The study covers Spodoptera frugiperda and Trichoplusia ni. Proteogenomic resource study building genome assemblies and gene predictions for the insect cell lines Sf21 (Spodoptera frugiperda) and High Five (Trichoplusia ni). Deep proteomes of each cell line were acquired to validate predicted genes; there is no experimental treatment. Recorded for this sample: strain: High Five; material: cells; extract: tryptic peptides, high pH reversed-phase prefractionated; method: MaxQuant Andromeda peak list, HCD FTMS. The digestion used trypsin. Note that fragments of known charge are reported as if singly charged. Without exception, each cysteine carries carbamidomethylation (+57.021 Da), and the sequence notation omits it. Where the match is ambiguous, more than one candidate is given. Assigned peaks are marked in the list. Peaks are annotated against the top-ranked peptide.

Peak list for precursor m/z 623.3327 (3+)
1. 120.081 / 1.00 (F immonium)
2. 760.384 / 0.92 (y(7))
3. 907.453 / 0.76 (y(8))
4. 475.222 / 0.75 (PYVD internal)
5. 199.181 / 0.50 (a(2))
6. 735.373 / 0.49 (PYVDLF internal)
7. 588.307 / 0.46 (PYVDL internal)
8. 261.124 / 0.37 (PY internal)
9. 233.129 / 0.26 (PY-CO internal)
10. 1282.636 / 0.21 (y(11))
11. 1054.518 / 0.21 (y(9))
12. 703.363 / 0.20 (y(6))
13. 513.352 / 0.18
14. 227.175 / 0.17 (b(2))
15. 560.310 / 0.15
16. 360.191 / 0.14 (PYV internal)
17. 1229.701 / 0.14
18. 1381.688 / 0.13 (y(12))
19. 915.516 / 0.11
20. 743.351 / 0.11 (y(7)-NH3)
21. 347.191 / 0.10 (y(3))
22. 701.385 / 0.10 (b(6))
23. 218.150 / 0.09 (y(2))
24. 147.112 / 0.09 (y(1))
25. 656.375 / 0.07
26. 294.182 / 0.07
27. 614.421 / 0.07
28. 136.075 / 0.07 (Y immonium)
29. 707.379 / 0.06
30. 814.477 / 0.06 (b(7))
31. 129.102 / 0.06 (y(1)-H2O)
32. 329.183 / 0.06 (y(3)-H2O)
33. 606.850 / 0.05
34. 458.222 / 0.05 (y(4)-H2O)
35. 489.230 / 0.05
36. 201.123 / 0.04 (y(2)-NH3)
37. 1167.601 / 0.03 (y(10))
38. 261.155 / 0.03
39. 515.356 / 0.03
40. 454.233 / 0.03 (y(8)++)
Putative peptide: LLPYVDLFFGNLEEAK
Estimated probability: 0.99
Mods: none
Formula: C90H134N18O25
Monoisotopic mass: 1866.9768 Da
Intensity explained: 88%
Bond coverage: 11 of 15
From protein: Adenosine kinase (LOC113503681, A0A7E5WMF2)
Organism: Trichoplusia ni
Precursor neutral mass: 1866.976 Da